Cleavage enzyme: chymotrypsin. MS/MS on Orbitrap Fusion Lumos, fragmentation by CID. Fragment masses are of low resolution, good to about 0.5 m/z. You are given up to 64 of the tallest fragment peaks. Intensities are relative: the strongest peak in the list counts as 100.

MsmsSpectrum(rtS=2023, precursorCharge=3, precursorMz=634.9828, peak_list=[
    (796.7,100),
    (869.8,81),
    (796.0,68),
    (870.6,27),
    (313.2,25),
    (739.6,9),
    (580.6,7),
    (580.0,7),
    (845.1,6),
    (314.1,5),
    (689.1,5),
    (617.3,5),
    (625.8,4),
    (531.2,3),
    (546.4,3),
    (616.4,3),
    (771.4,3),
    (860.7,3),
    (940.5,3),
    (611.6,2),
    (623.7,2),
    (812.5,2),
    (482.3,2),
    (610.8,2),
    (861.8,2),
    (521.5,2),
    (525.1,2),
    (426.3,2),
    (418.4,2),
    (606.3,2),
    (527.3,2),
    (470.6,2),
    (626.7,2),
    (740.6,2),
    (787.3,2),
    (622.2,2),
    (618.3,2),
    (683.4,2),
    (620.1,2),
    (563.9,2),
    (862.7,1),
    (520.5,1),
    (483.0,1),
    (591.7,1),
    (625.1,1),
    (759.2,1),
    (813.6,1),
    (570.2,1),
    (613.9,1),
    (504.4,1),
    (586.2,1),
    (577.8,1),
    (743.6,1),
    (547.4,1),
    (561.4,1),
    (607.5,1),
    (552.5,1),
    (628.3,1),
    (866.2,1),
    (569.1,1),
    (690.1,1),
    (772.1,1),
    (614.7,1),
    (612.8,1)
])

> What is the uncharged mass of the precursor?
From (m/z − 1.00728) × 3 we get 1901.927 Da.

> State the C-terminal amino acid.
Phenylalanine, written F.

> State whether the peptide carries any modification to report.
No, none.

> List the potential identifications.
1. KSAMPEGYVQERTIFF (99%)

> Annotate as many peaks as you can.
869.8 -> b15++; 796.0 -> b14++; 313.2 -> y2; 739.6 -> b13++; 689.1 -> b12++; 546.4 -> b10++; 616.4 -> a6; 940.5 -> y7; 812.5 -> y6; 482.3 -> b9++; 813.6 -> y6 isotope